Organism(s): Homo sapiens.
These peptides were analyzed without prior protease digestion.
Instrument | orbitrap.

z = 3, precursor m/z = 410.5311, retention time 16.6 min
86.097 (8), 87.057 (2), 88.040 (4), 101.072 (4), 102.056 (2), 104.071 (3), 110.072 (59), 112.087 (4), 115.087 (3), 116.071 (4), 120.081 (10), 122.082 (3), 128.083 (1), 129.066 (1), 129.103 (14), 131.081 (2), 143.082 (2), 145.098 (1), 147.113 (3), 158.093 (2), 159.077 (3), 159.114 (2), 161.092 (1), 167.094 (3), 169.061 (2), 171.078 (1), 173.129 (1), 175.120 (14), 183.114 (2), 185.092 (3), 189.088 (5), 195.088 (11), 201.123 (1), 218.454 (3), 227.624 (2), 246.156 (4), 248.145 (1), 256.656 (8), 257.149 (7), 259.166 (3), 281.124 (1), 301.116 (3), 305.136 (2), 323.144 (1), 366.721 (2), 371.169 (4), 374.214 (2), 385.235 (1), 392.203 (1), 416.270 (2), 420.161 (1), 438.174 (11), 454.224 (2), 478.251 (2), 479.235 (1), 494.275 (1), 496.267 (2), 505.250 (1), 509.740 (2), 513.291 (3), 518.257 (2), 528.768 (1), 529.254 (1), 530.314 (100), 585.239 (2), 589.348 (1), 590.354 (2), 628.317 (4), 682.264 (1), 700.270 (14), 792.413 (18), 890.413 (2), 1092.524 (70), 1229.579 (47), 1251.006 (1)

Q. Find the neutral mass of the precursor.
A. 1228.571 Da, which is the difference m/z − 1.00728 multiplied by 3.

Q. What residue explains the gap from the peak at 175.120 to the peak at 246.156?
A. Subtraction gives 71.036, which matches the residue mass of alanine (A) (71.037).

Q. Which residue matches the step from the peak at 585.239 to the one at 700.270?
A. The gap amounts to 115.031; the matching residue is aspartate (D) at residue mass 115.027.

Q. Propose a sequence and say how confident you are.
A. HGQDFDQRAR - 0.99

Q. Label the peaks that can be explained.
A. 88.04 immonium D, 101.07 immonium Q, 110.07 immonium H, 112.09 immonium R-NH3, 120.08 immonium F, 158.09 y1-NH3, 167.09 a2, 175.12 y1, 195.09 b2, 246.16 y2, 257.15 y4-NH3²⁺, 301.12 internal GQD, 305.14 b3-H2O, 323.14 b3, 385.24 y3-NH3, 420.16 b4-H2O, 438.17 b4, 454.22 y7²⁺, 509.74 y8-NH3²⁺, 513.29 y4-NH3, 518.26 y8²⁺, 530.31 y4, 585.24 b5, 628.32 y5-NH3, 682.26 b6-H2O, 700.27 b6, 792.41 y6, 890.41 y7-NH3, 1092.52 y9, 1229.58 prec